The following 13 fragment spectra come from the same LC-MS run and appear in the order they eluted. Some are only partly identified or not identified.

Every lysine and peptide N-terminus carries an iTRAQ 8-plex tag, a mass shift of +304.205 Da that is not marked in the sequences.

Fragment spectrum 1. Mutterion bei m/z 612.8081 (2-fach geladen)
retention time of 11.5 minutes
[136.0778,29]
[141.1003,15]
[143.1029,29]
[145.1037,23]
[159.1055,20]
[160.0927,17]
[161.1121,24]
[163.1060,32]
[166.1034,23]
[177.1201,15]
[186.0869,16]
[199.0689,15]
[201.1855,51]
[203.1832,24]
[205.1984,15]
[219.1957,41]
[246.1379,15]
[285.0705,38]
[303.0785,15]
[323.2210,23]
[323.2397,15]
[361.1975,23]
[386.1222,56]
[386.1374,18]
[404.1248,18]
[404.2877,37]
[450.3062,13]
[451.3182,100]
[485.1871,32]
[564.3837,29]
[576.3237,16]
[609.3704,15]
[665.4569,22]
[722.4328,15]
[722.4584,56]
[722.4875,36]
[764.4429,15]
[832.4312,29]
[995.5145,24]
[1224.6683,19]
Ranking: unknown
Observed mass: 1223.602 Da

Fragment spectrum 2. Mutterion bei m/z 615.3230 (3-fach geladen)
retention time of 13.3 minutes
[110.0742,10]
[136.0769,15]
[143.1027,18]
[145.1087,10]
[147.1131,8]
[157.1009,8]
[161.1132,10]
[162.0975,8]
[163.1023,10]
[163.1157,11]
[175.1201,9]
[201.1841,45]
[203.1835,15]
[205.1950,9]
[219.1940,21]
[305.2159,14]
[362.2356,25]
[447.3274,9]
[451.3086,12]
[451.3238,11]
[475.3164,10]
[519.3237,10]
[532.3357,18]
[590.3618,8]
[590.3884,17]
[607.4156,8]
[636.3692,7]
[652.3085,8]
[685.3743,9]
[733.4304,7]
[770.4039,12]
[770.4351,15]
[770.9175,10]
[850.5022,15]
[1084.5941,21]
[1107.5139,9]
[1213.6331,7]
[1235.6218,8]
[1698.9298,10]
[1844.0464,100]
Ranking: no confident match
Observed mass: 1842.947 Da

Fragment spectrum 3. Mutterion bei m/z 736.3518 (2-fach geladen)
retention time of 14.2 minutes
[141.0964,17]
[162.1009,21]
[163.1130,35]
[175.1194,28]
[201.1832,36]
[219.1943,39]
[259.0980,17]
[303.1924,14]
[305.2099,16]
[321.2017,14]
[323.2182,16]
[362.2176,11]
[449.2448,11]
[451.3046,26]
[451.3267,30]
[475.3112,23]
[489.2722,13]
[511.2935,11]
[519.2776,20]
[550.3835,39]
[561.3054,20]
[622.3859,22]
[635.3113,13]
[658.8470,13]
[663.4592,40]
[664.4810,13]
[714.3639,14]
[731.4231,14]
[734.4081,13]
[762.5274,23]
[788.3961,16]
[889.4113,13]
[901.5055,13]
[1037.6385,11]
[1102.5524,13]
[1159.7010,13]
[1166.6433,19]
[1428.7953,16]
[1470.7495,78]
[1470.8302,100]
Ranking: no confident match
Observed mass: 1470.689 Da

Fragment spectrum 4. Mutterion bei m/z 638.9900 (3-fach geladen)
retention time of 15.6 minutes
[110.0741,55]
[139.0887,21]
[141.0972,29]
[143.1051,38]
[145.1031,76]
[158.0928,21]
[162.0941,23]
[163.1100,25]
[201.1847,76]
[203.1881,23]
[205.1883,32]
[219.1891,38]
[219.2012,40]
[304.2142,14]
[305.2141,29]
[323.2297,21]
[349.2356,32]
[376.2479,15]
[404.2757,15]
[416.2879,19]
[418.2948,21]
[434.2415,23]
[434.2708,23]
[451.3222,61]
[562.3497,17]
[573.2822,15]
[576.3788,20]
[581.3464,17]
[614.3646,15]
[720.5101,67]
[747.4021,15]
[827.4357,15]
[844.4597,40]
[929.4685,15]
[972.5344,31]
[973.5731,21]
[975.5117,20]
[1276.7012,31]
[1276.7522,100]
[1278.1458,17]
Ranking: not identified
Observed mass: 1913.948 Da

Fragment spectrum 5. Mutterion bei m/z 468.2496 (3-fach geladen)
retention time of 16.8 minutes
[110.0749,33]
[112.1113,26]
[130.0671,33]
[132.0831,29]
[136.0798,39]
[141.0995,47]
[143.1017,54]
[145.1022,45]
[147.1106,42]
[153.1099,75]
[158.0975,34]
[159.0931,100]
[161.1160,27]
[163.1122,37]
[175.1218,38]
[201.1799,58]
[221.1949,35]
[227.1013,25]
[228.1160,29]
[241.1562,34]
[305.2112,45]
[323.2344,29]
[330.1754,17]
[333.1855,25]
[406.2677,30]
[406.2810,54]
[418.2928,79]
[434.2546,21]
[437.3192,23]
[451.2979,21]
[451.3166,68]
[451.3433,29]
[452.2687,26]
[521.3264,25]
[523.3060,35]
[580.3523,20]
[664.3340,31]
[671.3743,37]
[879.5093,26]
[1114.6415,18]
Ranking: none found
Observed mass: 1401.727 Da

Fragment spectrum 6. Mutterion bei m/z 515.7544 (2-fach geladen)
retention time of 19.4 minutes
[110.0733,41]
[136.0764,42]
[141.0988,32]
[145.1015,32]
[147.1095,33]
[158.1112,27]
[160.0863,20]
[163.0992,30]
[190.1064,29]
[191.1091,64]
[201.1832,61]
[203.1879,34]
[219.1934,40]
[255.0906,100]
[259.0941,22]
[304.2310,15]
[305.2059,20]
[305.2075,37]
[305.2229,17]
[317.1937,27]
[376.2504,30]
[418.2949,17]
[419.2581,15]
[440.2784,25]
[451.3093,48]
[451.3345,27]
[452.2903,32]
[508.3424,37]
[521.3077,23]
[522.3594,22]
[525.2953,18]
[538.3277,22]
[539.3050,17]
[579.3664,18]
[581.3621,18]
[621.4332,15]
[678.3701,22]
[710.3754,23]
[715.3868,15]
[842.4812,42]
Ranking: unidentified
Observed mass: 1029.494 Da

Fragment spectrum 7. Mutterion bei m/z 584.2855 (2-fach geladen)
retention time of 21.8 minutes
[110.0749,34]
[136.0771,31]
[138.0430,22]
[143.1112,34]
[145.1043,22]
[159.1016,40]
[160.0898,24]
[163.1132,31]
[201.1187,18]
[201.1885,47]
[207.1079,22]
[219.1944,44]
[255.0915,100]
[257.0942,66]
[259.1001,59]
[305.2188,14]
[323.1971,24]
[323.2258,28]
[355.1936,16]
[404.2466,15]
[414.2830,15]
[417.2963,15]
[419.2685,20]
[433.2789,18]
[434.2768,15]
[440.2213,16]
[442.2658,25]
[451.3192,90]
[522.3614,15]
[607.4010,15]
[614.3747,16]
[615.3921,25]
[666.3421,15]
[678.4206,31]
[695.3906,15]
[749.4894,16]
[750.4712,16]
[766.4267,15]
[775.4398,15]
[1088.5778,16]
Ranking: unknown
Observed mass: 1166.556 Da

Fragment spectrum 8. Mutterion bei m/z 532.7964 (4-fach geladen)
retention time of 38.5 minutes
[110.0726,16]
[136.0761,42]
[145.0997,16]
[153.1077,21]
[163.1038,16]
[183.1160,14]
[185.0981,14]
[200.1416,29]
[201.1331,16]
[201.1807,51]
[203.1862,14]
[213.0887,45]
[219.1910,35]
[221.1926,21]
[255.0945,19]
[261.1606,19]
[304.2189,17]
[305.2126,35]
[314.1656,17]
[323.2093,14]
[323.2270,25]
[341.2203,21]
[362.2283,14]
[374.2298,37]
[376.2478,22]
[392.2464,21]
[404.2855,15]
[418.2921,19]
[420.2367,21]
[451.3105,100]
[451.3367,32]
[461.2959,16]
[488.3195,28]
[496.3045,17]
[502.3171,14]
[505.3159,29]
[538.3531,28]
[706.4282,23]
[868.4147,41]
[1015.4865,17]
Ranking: unknown
Observed mass: 2127.156 Da

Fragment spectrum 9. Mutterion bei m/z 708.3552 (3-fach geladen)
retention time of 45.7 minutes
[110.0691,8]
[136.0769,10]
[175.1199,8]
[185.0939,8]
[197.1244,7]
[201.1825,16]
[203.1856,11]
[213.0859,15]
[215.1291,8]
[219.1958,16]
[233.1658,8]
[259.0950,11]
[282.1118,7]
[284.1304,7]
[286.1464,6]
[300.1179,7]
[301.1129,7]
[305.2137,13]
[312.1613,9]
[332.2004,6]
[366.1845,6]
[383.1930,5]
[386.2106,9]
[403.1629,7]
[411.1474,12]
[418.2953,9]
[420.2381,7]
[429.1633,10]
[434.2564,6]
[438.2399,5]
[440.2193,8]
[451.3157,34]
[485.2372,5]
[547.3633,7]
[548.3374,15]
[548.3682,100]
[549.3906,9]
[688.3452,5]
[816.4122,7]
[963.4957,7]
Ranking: none found
Observed mass: 2122.044 Da

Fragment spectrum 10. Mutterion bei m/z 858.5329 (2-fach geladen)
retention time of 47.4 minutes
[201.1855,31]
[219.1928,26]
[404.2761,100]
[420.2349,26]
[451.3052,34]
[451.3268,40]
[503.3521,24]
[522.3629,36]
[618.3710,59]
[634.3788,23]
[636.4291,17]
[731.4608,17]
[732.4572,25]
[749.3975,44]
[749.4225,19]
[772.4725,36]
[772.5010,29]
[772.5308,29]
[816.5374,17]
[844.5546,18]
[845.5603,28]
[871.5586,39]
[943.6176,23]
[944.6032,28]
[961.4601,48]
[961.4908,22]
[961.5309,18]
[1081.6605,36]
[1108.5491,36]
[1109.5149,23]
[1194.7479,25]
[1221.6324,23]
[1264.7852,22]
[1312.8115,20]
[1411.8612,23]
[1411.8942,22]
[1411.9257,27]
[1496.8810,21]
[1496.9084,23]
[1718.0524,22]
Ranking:
1. VVDLIVHIAK via the M+1 peak [90%]
Calculated mass: 1714.0967 Da; Observed mass: 1715.051 Da (M+1 peak)
Peak identities: b1 = 404.2761 | y1 = 451.3268 | b2 = 503.3521 | y2 = 522.3629 | b3 = 618.3710 | b4 = 731.4608 | y4 = 772.5010 | b5 = 844.5546 | b5 isotope = 845.5603 | y5 = 871.5586 | b6 = 943.6176 | y8-18 = 1194.7479 | b9 = 1264.7852

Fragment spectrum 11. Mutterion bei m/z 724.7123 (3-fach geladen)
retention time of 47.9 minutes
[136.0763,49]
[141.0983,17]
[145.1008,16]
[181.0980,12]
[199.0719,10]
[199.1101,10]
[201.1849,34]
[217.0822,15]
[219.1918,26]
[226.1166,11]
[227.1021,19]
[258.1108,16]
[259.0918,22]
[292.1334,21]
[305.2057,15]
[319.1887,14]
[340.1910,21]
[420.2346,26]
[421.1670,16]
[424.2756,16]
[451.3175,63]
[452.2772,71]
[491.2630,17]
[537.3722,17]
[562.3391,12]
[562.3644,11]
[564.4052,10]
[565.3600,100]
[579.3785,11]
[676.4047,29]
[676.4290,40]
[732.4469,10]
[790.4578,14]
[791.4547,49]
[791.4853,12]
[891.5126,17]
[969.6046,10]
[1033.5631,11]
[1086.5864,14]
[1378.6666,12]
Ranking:
1. ASIDQDDSTLSRQK [25%]
2. FASFETVVEMLYK [20%]
3. anything else [55%]
More than one peptide fits the precursor and some of the fragments.
Observed mass: 2171.115 Da
Peak identities (first sequence): y1 = 451.3175 | y7(2+) = 562.3391 | y2 = 579.3785 | p(2+) = 1086.5864

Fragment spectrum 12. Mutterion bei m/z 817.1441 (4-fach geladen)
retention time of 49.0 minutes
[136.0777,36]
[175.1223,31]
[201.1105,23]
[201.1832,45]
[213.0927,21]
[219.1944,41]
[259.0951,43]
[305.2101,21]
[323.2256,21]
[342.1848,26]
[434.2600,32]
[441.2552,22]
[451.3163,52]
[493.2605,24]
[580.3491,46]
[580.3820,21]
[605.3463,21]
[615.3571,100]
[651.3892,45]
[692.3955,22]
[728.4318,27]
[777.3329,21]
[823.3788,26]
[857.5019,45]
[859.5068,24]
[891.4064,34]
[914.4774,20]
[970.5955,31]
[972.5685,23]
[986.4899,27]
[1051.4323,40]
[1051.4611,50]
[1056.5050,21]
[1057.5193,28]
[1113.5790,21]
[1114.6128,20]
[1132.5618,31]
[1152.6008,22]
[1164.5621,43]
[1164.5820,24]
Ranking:
1. EMEEGGNLPDVTSYNVLLDAYAEK [90%]
Calculated mass: 3264.6321 Da; Precursor error: -26.0 ppm; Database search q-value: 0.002; From protein: Smr domain-containing protein (Ahy_B01g057105, A0A445B0D7); Observed mass: 3264.547 Da
Peak identities: immonium Y = 136.0777 | whole tag = 305.2101 | b1 = 434.2600 | y1 = 451.3163 | y8-17(2+) = 605.3463 | y3 = 651.3892 | b4 = 823.3788 | b7 = 1051.4611 | b8 = 1164.5621

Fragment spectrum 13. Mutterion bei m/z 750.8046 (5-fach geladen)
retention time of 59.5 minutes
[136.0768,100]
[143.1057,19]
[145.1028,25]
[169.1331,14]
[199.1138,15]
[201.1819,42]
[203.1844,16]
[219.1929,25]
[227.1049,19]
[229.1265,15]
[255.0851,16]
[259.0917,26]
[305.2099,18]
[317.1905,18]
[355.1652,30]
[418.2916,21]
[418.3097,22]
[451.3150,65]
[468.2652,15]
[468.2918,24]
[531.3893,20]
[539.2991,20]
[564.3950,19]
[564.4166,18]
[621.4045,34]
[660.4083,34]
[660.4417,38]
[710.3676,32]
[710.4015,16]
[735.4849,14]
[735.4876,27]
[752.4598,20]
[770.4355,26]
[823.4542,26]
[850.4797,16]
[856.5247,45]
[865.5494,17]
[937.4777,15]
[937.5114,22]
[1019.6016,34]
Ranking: not identified
Observed mass: 3748.987 Da

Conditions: organism=Arachis hypogaea. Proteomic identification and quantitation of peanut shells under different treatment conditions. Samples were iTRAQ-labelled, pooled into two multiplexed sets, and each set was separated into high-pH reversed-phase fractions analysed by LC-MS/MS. Experimental condition: run type: fraction series; material: shell; extract: high-pH reversed-phase peptide fraction; itraq channels: mixed treatment conditions. The protein sample was treated with trypsin for digestion. MS used: TripleTOF 5600.